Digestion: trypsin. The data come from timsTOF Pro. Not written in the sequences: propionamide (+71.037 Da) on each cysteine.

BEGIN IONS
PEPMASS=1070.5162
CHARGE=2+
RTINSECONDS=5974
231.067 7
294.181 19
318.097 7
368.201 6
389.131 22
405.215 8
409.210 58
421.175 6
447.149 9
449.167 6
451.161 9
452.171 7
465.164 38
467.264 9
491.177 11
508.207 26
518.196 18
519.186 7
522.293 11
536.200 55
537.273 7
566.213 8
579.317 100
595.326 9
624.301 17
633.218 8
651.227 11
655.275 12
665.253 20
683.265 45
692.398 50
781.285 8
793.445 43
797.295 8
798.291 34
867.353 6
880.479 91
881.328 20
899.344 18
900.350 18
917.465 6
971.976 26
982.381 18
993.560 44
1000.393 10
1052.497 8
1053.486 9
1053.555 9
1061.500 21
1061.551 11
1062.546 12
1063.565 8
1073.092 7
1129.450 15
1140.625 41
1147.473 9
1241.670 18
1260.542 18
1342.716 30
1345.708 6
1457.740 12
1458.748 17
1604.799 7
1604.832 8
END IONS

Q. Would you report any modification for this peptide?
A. Yes (deamidation on N7).

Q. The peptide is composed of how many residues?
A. It contains 19 residues.

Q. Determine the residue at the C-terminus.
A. Lysine, symbol K.

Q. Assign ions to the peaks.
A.
- 294.181: y2 +FK
- 409.210: y3 +D
- 522.293: y4 +I
- 579.317: y5 +G
- 692.398: y6 +I
- 793.445: y7 +T
- 880.479: y8 +S
- 993.560: y9 +I
- 1140.625: y10 +F
- 1241.670: y11 +T
- 1342.716: y12 +T
- 1457.740: y13 +N[+0.9840]
- 1604.832: y14 +F
- 465.164: b4
- 536.200: b5 +A
- 683.265: b6 +F
- 798.291: b7 +N[+0.9840]
- 899.344: b8 +T
- 1000.393: b9 +T
- 1147.473: b10 +F
- 1260.542: b11 +I
- 447.149: b4-H2O
- 518.196: b5-H2O
- 665.253: b6-H2O
- 881.328: b8-H2O
- 982.381: b9-H2O
- 1129.450: b10-H2O
- 508.207: a5
- 655.275: a6
- 1061.500: precursor-H2O++
- 389.131: int SDDA
- 449.167: int DDAF
- 900.350: b8 isotope
- 1458.748: y13 isotope

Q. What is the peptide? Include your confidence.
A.
1. FSDDAFN[+0.9840]TTFISTIGIDFK (prob. 0.99)

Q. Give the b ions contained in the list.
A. b4, b5, b6, b7, b8, b9, b10 and b11.